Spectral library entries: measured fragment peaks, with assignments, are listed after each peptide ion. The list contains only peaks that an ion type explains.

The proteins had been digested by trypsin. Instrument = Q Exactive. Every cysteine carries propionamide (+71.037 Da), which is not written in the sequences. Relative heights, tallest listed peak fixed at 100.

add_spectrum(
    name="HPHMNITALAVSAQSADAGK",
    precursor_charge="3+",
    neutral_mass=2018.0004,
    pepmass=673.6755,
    mass_to_charge=np.array([101.071,110.072,129.103,143.118,147.113,157.134,171.113,185.128,186.123,187.108,204.134,235.120,258.145,275.172,309.134,354.169,365.676,390.199,407.195,416.201,442.714,451.719,461.236,508.262,543.779,548.269,659.302,676.326,730.344,747.363,834.396,884.422,902.432,933.461,1004.502,1015.517,1086.556]),
    I=np.array([21,32,28,61,18,15,62,21,14,12,20,30,12,33,13,16,13,23,86,31,100,85,18,37,27,42,23,24,12,39,82,18,56,42,27,13,18]),
    ann=["immonium Q","immonium H","y1-H2O","internal AV-CO","y1","internal AL-CO","internal AV","internal AL","y2-H2O","y2-NH3","y2","b2","y3-NH3","y3","b5++","b3-H2O","b6++","y4","b7-H2O++","b7++","b8-H2O++","b8++","y5","b9++","b10++","y6","y7-NH3","y7","b6","y8","y9","b8-H2O","b8","y10","y11","b9","b10"]
)
Confidence in the match: 0.99